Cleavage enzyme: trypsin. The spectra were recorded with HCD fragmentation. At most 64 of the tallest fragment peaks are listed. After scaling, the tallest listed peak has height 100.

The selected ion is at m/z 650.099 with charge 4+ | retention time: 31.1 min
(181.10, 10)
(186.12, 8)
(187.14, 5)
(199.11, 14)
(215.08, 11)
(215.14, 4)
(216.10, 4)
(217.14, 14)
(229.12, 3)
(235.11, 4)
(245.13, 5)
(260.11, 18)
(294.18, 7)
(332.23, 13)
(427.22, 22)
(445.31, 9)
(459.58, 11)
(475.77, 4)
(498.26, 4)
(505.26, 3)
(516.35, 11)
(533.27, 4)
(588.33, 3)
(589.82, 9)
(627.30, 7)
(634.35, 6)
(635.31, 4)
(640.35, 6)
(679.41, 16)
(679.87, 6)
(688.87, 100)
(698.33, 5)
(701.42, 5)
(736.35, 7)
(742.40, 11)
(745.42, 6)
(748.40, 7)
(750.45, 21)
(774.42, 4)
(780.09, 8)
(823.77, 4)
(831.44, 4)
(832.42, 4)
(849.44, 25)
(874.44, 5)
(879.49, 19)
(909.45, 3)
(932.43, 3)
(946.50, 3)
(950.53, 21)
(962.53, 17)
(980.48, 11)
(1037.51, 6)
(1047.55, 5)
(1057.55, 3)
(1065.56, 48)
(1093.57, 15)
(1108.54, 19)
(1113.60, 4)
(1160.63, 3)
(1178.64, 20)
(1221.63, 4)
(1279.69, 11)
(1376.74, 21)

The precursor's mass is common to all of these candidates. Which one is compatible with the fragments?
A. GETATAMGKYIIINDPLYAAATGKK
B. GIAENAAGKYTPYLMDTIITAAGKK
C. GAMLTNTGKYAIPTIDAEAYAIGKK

GAMLTNTGKYAIPTIDAEAYAIGKK, candidate C. Count the b and y ions that match: 2 for A, 2 for B and 25 for C.

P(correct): 99%
Peaks accounted for: internal PT-18 (181.10), internal GK (186.12), internal LT-28 (187.14), internal PT (199.11), internal LT (215.14), internal TN (216.10), internal ML-28 (217.14), internal ID (229.12), internal YA (235.11), internal ML (245.13), b3 (260.11), y3 (332.23), internal PTID (427.22), y4 (445.31), y13^3 (459.58), y9^2 (475.77), internal PTIDA (498.26), y5 (516.35), y11^2 (589.82), internal PTIDAE (627.30), y12^2 (640.35), y6 (679.41), y13-18^2 (679.87), y13^2 (688.87), y21^3 (742.40), y14^2 (745.42), y7 (750.45), y22^3 (780.09), y23^3 (823.77), b9 (874.44), y8 (879.49), y9 (950.53), b10 (1037.51), y10-18 (1047.55), y10 (1065.56), b11 (1108.54), y11-18 (1160.63), y11 (1178.64), b12 (1221.63), y12 (1279.69), y13 (1376.74)